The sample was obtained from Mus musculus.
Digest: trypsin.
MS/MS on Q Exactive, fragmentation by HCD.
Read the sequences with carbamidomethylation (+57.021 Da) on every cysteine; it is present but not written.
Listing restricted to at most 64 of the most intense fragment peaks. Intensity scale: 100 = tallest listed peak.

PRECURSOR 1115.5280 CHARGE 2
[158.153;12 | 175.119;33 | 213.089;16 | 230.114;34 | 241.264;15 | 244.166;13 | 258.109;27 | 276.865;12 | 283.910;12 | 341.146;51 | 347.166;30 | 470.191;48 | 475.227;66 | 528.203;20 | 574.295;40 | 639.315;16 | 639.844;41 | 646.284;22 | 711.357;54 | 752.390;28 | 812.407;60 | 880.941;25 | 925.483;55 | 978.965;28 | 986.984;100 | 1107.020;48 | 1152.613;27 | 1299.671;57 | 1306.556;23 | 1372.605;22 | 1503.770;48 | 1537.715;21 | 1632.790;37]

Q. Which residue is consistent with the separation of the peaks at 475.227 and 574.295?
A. Subtraction gives 99.068, which matches the residue mass of valine (V) (99.068).

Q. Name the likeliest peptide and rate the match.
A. [Acetyl]-AGSPDQEGFFNLLTHVQGDR
ID confidence: 0.99

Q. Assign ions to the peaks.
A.
m/z 986.984: y17++
m/z 475.227: y4
m/z 812.407: y7
m/z 1299.671: y11
m/z 925.483: y8
m/z 711.357: y6
m/z 341.146: int PDQ
m/z 470.191: b5
m/z 1107.020: prec-NH3++
m/z 1503.770: y13
m/z 574.295: y5
m/z 230.114: a3
m/z 175.119: y1
m/z 347.166: y3
m/z 752.390: y13++
m/z 1152.613: y10
m/z 258.109: b3
m/z 880.941: y15++
m/z 213.089: int PD

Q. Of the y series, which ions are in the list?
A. y1, y3, y4, y5, y6, y7, y8, y10, y11, y13, y15 and y17.

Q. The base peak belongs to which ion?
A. The peak at m/z 986.984 is the ion y17++, which here means the last 17 residues (PDQEGFFNLLTHVQGDR), charge 2+.